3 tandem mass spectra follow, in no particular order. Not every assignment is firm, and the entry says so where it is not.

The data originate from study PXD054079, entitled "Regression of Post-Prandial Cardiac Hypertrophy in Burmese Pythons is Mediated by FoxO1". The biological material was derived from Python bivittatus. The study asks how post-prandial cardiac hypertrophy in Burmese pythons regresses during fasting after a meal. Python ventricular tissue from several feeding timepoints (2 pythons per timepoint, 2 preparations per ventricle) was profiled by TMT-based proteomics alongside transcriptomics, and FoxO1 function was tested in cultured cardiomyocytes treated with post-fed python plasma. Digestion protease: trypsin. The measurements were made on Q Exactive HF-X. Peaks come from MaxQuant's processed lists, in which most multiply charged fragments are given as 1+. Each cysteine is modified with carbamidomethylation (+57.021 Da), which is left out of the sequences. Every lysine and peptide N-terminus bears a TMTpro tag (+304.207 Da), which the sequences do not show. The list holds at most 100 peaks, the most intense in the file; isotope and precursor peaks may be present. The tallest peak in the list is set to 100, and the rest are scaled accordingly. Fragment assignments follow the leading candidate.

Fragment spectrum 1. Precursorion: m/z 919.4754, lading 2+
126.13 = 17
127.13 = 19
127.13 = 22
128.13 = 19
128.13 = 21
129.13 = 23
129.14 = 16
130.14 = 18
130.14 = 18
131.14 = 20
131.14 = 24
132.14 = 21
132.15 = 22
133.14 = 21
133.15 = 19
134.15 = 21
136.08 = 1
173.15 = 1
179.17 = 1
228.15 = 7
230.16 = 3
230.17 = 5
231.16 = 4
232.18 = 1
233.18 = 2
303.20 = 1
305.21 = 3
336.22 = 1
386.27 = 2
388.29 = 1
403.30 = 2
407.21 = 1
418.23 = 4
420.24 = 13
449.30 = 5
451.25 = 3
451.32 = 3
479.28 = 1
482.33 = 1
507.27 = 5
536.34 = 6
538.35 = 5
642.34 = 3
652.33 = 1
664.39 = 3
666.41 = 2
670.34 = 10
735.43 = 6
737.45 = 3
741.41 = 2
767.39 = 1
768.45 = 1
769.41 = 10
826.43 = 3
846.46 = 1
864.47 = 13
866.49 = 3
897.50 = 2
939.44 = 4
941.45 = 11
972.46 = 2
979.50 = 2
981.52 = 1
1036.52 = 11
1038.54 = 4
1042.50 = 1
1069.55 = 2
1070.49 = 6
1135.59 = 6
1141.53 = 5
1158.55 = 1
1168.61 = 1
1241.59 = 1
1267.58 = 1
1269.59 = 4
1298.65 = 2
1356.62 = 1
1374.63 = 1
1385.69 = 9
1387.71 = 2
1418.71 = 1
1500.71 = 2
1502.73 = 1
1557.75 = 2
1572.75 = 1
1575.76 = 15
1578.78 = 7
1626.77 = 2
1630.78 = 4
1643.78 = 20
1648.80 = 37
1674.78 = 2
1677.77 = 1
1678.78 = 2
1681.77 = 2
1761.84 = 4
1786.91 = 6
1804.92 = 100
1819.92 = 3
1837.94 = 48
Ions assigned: no assignments
Best match: not identified

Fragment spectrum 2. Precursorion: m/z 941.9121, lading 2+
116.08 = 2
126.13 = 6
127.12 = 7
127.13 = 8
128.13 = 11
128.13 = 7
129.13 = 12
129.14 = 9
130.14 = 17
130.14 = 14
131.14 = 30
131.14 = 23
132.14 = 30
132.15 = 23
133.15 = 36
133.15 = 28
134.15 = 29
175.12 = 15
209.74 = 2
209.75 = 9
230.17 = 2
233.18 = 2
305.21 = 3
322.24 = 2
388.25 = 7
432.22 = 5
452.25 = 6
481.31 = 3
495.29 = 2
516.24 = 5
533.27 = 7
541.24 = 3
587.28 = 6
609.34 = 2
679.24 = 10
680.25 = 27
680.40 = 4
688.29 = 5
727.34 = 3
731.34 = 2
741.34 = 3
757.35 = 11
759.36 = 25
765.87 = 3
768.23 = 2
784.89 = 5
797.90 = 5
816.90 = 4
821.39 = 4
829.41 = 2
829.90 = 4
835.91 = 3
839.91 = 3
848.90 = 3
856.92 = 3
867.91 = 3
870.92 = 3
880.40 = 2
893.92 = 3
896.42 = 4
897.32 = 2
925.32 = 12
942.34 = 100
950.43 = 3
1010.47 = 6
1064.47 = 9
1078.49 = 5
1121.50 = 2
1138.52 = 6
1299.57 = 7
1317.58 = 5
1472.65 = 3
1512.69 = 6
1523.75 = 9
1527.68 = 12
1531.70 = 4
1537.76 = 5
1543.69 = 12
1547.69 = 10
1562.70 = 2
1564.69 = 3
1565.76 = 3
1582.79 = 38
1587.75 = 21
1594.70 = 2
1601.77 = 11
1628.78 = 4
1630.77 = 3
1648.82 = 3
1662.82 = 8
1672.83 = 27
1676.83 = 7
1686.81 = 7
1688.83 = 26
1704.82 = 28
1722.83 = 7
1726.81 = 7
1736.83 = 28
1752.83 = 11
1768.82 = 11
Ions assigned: no assignments
Best match: no confident match

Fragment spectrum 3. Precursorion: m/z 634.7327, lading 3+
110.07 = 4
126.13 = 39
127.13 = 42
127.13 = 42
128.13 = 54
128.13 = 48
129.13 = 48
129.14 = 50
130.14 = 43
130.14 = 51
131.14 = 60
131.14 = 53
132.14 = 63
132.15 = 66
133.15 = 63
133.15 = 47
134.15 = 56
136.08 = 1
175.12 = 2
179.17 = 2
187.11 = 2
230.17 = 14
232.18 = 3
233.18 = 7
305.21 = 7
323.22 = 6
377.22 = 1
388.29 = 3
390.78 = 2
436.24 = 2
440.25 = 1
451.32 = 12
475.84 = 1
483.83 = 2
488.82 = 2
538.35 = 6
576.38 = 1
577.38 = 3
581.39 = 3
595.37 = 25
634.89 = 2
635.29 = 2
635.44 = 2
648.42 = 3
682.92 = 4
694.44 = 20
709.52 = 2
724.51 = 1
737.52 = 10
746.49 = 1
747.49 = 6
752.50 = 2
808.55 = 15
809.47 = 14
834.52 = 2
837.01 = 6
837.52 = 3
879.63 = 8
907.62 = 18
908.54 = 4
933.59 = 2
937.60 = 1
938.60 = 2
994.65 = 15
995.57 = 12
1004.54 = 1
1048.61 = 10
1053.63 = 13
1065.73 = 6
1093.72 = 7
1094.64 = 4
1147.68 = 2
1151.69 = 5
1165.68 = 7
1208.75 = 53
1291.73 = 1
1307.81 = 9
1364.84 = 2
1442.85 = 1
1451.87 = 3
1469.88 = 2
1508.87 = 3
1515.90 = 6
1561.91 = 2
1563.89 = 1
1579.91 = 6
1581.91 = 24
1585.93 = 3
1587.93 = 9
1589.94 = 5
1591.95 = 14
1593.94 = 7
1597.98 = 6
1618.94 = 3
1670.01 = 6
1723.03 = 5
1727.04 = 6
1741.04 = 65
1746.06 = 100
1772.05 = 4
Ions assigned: 451.32 = y1 +K; 538.35 = y2 +S; 908.54 = y5 +EQL; 995.57 = y6 +S; 907.62 = b3 +LKG; 994.65 = b4 +S; 1364.84 = b7 +EQL; 682.92 = b7++; 1451.87 = b8 +S; 488.82 = b4-H2O++; 879.63 = a3; 305.21 = whole tag; 126.13 = tag reporter; 127.13 = tag reporter; 127.13 = tag reporter; 128.13 = tag reporter; 128.13 = tag reporter; 129.13 = tag reporter; 129.14 = tag reporter; 130.14 = tag reporter; 130.14 = tag reporter; 131.14 = tag reporter; 131.14 = tag reporter; 132.14 = tag reporter; 132.15 = tag reporter; 133.15 = tag reporter; 133.15 = tag reporter; 134.15 = tag reporter
Best match: LKGSEQLSK (50%); alternatively something else (50%)